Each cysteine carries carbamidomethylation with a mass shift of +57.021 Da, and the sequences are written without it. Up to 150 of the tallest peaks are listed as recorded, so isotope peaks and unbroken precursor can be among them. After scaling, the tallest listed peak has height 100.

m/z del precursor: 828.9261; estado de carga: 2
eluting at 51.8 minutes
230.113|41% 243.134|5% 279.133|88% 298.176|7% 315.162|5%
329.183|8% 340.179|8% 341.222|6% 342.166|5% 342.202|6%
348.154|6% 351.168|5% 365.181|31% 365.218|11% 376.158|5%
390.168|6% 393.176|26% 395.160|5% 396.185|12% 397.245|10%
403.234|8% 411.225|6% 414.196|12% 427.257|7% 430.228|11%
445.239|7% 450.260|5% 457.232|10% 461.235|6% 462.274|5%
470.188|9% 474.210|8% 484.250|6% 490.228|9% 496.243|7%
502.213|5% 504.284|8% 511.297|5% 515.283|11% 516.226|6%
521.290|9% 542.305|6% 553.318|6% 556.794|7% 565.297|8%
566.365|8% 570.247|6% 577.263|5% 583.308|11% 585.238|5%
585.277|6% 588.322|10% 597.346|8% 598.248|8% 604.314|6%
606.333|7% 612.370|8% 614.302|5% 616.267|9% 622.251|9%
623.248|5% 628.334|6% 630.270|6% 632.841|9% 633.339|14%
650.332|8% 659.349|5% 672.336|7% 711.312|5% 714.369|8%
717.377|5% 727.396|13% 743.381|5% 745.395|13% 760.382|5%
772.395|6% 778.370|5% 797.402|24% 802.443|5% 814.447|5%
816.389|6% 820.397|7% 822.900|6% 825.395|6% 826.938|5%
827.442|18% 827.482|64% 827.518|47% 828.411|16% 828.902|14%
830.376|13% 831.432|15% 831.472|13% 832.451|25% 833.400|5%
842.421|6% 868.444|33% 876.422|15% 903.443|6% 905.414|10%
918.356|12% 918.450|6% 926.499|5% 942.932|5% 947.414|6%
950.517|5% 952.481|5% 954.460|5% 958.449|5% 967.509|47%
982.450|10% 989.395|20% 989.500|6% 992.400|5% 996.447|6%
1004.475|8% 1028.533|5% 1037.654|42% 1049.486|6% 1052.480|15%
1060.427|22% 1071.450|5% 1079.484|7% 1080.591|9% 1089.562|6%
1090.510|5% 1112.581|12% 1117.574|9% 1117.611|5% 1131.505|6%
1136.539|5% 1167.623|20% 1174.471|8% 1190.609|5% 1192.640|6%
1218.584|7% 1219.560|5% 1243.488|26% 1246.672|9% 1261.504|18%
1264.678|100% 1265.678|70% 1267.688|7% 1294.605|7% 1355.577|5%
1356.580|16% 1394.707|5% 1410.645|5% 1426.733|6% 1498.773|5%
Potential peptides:
1) SAAYPSIVAFESSSLK: 99%
Chemical formula: C75H117N17O25
Precursor error: -1.8 ppm
Intensity explained: 29%
Backbone bonds with an ion: 10 of 15
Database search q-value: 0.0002
Observed mass: 1655.838 Da
Stretches of unproven order: S1-A2, S12-K16
Fragment ions: b(3) 230.113; internal PSI 298.176; internal YPS 348.154; a(4) 365.181; b(4) 393.176; internal PSIV 397.245; internal YPSI 461.235; b(5) 490.228; y(5) 521.290; b(6) 577.263; y(12)(2+) 632.841; y(6) 650.332; b(7)-H2O 672.336; y(13)(2+) 714.369; y(7) 797.402; y(8) 868.444; y(9) 967.509; b(10)-H2O 989.500; y(10) 1080.591; y(11) 1167.623; y(12)-H2O 1246.672; y(12) 1264.678; y(12) M+1 1265.678; y(14) 1498.773

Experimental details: Species of origin: Arabidopsis thaliana. The enzyme used for digestion was trypsin. Instrument | maXis.